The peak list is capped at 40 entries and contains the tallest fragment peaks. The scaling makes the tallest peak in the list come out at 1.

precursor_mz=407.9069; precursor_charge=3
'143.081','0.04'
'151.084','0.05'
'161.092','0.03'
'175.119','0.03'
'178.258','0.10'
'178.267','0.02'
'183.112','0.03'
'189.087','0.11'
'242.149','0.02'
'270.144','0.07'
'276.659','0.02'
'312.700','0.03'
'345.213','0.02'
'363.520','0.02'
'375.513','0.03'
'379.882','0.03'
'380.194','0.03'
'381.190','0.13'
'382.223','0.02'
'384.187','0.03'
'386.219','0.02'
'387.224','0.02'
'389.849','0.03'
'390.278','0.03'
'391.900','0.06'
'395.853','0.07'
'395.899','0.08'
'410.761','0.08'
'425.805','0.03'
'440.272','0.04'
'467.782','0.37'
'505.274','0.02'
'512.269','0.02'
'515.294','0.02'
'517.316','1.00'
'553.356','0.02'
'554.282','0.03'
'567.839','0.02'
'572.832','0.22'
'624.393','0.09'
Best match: STVNPVAIHKR
Estimated confidence: secure
Modified residues: none
Chemical formula: C53H92N18O15
Theoretical neutral mass: 1220.6990 Da
Precursor error: -0.1 ppm
Matched intensity: 63%
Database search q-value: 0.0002
Protein: Zinc finger protein GLI2 (GLI2, P10070)
Observed mass: 1220.699 Da
Order not fixed by the main ion series: P5-V6, H9-K10
Ion assignments:
'143.081','0.04' ?
'151.084','0.05' ?
'161.092','0.03' a2
'175.119','0.03' y1
'178.258','0.10' ?
'178.267','0.02' ?
'183.112','0.03' ?
'189.087','0.11' b2
'242.149','0.02' ?
'270.144','0.07' b3-H2O
'276.659','0.02' ?
'312.700','0.03' y5++
'345.213','0.02' y9+++
'363.520','0.02' ?
'375.513','0.03' ?
'379.882','0.03' ?
'380.194','0.03' ?
'381.190','0.13' ?
'382.223','0.02' ?
'384.187','0.03' b4-H2O
'386.219','0.02' ?
'387.224','0.02' ?
'389.849','0.03' ?
'390.278','0.03' ?
'391.900','0.06' ?
'395.853','0.07' ?
'395.899','0.08' ?
'410.761','0.08' y7++
'425.805','0.03' ?
'440.272','0.04' y3
'467.782','0.37' y8++
'505.274','0.02' ?
'512.269','0.02' ?
'515.294','0.02' b10-H2O++
'517.316','1.00' y9++
'553.356','0.02' y4
'554.282','0.03' ?
'567.839','0.02' y10++
'572.832','0.22' ?
'624.393','0.09' y5

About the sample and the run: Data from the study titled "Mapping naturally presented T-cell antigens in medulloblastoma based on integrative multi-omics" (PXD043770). The sample material stems from Homo sapiens. There was no protease digestion in this experiment. The spectra come from Orbitrap Fusion Lumos, and fragmentation was by CID.